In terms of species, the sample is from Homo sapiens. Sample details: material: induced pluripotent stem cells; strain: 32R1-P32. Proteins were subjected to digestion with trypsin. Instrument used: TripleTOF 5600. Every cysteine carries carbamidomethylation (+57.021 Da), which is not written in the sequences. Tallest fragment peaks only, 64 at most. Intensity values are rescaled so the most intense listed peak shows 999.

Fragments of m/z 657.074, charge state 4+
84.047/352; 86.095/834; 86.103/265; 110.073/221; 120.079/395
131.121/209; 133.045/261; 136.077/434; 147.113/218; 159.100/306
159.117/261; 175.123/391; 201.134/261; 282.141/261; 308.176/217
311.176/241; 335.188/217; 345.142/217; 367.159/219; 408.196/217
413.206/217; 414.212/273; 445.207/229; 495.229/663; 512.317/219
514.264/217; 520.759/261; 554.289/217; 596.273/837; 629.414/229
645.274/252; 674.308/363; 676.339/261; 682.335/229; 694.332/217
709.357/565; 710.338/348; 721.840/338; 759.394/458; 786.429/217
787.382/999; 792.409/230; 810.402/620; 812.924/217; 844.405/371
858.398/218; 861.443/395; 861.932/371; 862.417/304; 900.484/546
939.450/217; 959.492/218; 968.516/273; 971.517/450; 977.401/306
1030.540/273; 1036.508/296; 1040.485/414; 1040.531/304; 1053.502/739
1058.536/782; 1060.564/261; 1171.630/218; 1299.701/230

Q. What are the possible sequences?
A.
1. LCDRLELASLQCLNETLTSCTK (prob. 99%)

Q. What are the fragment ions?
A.
787.382 → b(6)
596.273 → y(5)
86.095 → immonium L/I
1058.536 → b(9)
1053.502 → y(9)
495.229 → y(4)
810.402 → y(7)
709.357 → y(6)
971.517 → b(8)
721.840 → b(12)-NH3 2+
1040.531 → b(9)-H2O
1030.540 → a(9)
520.759 → b(9)-H2O 2+
133.045 → immonium C(cam)
1299.701 → b(11)
792.409 → y(7)-H2O
147.113 → y(1)
1171.630 → b(10)
345.142 → internal NET
408.196 → y(3)
514.264 → internal DRLE
939.450 → y(8)

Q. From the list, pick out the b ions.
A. b6, b8, b9, b10 and b11.

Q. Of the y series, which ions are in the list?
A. y1, y3, y4, y5, y6, y7, y8 and y9.

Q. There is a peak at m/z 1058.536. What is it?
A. The ion at m/z 1058.536 is b(9), corresponding to the first 9 residues (LCDRLELAS), charge 1+.